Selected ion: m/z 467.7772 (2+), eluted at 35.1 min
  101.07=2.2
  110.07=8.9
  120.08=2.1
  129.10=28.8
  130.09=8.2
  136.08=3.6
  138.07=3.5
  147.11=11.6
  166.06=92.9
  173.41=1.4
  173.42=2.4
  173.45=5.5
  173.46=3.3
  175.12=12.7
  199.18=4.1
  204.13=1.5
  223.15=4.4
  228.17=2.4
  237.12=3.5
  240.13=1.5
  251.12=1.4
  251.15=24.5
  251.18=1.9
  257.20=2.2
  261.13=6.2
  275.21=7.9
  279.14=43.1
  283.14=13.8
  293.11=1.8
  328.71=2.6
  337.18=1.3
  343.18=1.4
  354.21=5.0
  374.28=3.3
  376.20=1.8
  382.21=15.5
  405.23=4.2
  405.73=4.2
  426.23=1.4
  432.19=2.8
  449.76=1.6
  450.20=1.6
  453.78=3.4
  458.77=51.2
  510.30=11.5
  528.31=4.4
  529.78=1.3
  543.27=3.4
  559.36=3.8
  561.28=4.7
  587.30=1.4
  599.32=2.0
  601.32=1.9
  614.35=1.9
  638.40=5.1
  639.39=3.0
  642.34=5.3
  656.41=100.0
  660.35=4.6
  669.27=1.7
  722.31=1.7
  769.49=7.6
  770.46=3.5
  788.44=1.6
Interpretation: (fo)-HLPGQVKK (80%)
Labelled peaks:
m/z 101.07: immonium Q
m/z 110.07: immonium H
m/z 129.10: y1-H2O
m/z 130.09: y1-NH3
m/z 138.07: a1
m/z 147.11: y1
m/z 166.06: b1
m/z 228.17: VK internal
m/z 251.15: a2
m/z 257.20: y2-H2O
m/z 261.13: b2-H2O
m/z 275.21: y2
m/z 279.14: b2
m/z 283.14: PGQ internal
m/z 328.71: y6++
m/z 374.28: y3
m/z 376.20: b3
m/z 382.21: PGQV internal
m/z 458.77: p-H2O++
m/z 510.30: PGQVK internal
m/z 543.27: b5-H2O
m/z 559.36: y5
m/z 561.28: b5
m/z 639.39: y6-NH3
m/z 642.34: b6-H2O
m/z 656.41: y6
m/z 660.35: b6
m/z 769.49: y7
m/z 788.44: b7

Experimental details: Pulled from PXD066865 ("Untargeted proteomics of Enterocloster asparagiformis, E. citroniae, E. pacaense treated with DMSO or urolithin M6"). Sample conditions: material: cell lysate; treatment: vehicle (DMSO); time: 4 h. The proteins had been digested by trypsin. Which instrument? Orbitrap Fusion.